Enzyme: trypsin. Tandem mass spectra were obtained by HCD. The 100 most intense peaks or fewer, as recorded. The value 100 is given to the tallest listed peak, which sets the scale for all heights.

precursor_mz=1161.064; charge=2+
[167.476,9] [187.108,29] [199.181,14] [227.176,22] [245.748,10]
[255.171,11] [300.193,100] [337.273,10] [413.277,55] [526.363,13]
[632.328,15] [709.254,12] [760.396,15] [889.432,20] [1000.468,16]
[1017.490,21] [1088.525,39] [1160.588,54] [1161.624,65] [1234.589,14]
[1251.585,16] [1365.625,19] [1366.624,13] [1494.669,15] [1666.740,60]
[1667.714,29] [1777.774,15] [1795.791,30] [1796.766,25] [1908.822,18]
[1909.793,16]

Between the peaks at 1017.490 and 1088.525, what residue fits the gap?
The residue mass of alanine (A) is 71.037, which matches the gap of 71.035.

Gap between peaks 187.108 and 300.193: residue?
A difference of 113.085 is observed; it matches leucine or isoleucine (L/I), residue mass 113.084.

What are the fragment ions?
632.328	y5
760.396	y6
889.432	y7
1017.490	y8
1088.525	y9
1251.585	y10
1365.625	y11
1494.669	y12
1666.740	y14
1795.791	y15
1908.822	y16
187.108	b2
300.193	b3
413.277	b4
526.363	b5
1000.468	y8-NH3
1234.589	y10-NH3
1777.774	y15-H2O
199.181	int(IL-CO)
227.176	int(IL)
1366.624	y11 13C

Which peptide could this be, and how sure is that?
#1 SVILLEGDENYAQEQENLEK - 99%